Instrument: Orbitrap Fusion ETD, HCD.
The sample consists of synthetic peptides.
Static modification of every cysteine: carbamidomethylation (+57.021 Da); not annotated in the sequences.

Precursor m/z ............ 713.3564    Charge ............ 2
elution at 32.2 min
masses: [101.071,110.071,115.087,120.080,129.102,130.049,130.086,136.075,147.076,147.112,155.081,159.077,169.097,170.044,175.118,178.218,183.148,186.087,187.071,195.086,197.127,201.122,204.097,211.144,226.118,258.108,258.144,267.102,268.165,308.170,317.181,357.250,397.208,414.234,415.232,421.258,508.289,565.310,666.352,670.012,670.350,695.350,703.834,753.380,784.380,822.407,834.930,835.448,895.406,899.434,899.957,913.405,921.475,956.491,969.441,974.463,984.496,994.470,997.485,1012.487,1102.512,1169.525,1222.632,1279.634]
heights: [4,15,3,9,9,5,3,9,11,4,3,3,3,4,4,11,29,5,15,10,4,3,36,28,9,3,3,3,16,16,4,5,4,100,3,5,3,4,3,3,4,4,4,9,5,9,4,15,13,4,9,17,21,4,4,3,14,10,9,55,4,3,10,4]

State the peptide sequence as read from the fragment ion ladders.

Charge 2+ and m/z 713.3564 put the neutral mass of the precursor at 1424.698 Da.

Start at 19.018 (water plus a proton) and follow the y series from the C-terminus:
y1 147.076: +128.058 = Q
y2 204.097: +57.021 = G
y3 317.181: +113.084 = L/I
y4 414.234: +97.053 = P
Mass difference, last y ion to MH+: 1011.47 = a gap, left open

Here is the b series, read from the N-terminus and starting from a proton (1.007):
b2 195.086: +194.079 = a gap that could be G + H
b3 308.170: +113.084 = L/I
b4 421.258: +113.088 = L/I
b5 508.289: +87.031 = S
b6 565.310: +57.021 = G
b7 666.352: +101.042 = T
b8 753.380: +87.028 = S
b9 913.405: +160.025 = C(+57.02)
b10 1012.487: +99.082 = V
b12 1222.632: +210.145 = a gap that could be L/I + P
b13 1279.634: +57.002 = G
How far from the last b ion to MH+ minus water? 128.06 = Q

That gives {194.079}LLSGTSCVPLGQ; these steps do not settle the rest. L is written for L/I.

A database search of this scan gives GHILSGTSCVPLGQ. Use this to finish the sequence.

- GH: calculated 194.080, observed 194.079
Calculated mass 1424.708 Da; observed 1424.698 Da.

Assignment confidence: 0.90
What each peak is: 101.071: imm. Q; 110.071: imm. H; 130.049: y1-NH3; 147.076: y1; 159.077: internal-GT; 183.148: internal-PL-CO; 186.087: y2-H2O; 187.071: y2-NH3; 195.086: b2; 197.127: internal-VP; 201.122: internal-LS; 204.097: y2; 211.144: internal-PL; 258.144: internal-LSG; 268.165: internal-PLG; 308.170: b3; 317.181: y3; 397.208: y4-NH3; 414.234: y4; 415.232: y4 iso1; 421.258: b4; 508.289: b5; 565.310: b6; 666.352: b7; 753.380: b8; 895.406: b9-H2O; 913.405: b9; 984.496: a10; 994.470: b10-H2O; 1012.487: b10; 1222.632: b12; 1279.634: b13